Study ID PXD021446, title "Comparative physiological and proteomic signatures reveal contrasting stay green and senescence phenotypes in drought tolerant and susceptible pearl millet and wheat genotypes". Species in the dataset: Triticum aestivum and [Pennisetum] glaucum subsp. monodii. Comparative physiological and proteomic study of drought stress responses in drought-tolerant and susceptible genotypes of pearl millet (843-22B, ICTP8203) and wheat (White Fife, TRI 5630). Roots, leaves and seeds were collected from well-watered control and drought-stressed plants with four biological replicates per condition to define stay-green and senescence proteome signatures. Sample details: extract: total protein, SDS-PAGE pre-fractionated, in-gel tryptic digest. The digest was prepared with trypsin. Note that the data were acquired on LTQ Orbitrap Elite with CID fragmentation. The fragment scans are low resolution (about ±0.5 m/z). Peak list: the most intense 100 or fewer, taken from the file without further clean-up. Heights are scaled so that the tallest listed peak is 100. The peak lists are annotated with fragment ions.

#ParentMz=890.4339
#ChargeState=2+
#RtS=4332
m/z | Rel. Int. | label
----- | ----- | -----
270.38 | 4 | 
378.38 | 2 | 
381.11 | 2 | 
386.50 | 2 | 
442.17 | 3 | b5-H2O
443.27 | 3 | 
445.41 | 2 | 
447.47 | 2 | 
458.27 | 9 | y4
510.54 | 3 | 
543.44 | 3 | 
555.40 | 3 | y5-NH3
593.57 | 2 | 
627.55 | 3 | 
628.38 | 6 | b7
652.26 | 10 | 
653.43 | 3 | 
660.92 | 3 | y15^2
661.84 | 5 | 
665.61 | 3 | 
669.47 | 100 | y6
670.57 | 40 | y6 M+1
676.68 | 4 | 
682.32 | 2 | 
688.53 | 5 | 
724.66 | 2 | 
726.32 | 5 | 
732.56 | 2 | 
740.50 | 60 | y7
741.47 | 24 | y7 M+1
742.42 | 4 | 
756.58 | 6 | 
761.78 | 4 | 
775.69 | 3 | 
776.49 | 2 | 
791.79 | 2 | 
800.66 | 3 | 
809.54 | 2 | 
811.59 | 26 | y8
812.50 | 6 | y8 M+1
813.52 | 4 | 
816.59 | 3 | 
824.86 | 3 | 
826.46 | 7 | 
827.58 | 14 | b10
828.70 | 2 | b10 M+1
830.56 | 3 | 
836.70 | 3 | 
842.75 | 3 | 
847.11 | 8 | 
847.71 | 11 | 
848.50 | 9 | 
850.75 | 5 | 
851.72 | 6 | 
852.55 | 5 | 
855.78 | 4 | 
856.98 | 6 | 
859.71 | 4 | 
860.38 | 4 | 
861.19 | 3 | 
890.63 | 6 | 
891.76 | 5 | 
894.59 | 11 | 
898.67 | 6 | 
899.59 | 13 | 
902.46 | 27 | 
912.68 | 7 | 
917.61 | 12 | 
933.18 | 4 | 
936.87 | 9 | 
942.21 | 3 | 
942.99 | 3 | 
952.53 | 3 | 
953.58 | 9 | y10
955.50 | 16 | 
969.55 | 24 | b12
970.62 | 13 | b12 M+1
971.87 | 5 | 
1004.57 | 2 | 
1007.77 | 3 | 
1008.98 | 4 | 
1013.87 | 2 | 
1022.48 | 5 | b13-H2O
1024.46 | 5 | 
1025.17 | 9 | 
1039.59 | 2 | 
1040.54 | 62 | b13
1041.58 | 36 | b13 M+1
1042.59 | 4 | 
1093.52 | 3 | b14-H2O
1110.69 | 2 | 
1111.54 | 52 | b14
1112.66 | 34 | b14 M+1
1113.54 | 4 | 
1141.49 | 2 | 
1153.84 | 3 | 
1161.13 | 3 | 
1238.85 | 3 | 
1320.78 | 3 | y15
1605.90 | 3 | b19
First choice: [+42.0106]-SSAGDPAGAAAAAAPNPSVR
Assignment confidence: very strong, 99%
Alternative assignments: nothing close
Mods: acetylation on the N-terminus | Molecular formula: C73H118N24O28 | Calculated monoisotopic mass: 1778.8547 Da | Explained intensity: 59% | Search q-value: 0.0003 | Observed mass: 1778.853 Da | Residues whose order the peaks leave open: S1-D5, P6-A7, G8-A10, P15-N16, P17-V19